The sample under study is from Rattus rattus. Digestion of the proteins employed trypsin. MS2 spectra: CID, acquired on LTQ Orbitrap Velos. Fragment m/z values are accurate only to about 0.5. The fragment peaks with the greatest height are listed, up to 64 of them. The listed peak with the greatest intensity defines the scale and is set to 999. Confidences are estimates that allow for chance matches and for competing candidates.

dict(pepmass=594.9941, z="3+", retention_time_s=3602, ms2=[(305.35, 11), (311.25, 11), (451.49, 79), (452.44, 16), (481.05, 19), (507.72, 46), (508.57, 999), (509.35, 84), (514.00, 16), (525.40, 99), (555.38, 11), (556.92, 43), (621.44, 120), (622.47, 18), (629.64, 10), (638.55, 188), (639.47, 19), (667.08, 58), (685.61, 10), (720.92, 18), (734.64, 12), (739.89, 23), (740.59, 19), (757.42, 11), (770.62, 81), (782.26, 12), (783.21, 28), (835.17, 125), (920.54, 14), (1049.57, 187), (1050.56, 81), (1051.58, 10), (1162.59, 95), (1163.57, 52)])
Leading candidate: (itraq8)-SYDSYEILGK(itraq8)
Reliability: 0.99
Other possibilities: none found
Mass error: -3.1 ppm | Matched intensity: 76% | Bonds covered: 5 of 9 | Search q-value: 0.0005 | Measured neutral mass: 1781.960 Da | Stretches of unproven order: S1-Y5
Peak assignments: 508.57 -> y2 | 638.55 -> b8++ | 1049.57 -> b6 | 621.44 -> y3 | 525.40 -> b6++ | 1162.59 -> b7 | 1050.56 -> b6 M+1 | 451.49 -> y1 | 667.08 -> b9++ | 1163.57 -> b7 M+1 | 622.47 -> y3 M+1 | 452.44 -> y1 M+1 | 920.54 -> b5